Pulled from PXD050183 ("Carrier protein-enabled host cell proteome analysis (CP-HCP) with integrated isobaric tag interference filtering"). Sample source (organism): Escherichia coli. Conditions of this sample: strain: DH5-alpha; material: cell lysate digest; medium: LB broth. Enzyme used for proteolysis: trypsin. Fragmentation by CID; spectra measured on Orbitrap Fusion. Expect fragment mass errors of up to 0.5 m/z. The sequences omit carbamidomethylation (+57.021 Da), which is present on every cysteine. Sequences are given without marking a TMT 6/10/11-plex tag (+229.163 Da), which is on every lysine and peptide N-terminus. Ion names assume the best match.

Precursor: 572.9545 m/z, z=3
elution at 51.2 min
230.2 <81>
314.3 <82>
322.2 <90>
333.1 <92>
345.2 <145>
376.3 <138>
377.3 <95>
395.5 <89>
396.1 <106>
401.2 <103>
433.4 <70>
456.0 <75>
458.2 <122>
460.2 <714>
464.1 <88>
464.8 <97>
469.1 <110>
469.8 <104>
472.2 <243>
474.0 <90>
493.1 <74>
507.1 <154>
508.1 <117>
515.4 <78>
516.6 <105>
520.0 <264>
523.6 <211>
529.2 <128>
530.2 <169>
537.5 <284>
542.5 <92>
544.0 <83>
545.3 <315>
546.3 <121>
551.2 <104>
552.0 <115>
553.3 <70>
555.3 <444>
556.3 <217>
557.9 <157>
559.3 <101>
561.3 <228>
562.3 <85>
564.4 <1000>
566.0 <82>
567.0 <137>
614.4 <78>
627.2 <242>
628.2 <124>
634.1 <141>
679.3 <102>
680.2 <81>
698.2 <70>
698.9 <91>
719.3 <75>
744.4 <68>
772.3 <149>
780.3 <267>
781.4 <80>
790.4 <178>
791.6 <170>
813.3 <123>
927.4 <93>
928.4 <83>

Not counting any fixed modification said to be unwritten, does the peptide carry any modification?
The answer is no.

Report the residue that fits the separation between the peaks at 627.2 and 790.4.
Observed difference: 163.2. Matching residue: tyrosine (Y). Residue mass: 163.1.

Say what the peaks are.
564.4,y4
460.2,b6-H2O++
545.3,y8++
780.3,y6
520.0,b7++
627.2,b4
790.4,b5
772.3,b5-H2O or b11++
567.0,prec-H2O+++
628.2,b4 isotope
401.2,b2
679.3,y5
927.4,y7
322.2,y2
464.1,y7++
781.4,y6 isotope
433.4,y3-H2O
698.2,b10++

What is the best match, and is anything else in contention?
#1 GNPEYFTDIEFR: almost certain, 99%